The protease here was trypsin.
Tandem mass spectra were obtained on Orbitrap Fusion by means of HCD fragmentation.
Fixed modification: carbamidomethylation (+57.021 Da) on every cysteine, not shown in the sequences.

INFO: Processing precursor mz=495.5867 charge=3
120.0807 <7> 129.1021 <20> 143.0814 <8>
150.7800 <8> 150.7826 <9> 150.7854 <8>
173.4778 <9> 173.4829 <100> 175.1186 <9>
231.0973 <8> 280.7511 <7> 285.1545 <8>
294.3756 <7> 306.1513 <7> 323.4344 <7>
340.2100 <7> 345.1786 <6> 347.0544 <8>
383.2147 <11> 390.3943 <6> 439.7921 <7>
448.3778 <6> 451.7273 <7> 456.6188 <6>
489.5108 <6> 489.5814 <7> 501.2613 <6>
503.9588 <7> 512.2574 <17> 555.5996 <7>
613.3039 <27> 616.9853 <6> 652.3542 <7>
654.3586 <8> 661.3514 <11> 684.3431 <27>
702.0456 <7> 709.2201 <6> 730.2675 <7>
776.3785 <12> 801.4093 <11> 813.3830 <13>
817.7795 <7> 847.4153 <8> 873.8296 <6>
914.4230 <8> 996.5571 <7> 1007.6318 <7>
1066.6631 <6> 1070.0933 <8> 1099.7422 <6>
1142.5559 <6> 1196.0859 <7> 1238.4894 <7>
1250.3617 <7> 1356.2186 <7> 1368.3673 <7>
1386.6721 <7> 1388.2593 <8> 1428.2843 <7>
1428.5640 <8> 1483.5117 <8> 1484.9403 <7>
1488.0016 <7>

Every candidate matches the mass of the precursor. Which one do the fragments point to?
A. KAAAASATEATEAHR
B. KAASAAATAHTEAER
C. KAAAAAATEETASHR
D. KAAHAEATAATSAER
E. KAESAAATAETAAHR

A

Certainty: 0.99
Fragment matches: 175.1186 [y1]; 383.2147 [y3]; 512.2574 [y4]; 613.3039 [y5]; 684.3431 [y6]; 813.3830 [y7]; 914.4230 [y8]; 801.4093 [b9]; 654.3586 [b8-H2O]; 489.5814 [prec-H2O³⁺]; 285.1545 [AAAA internal]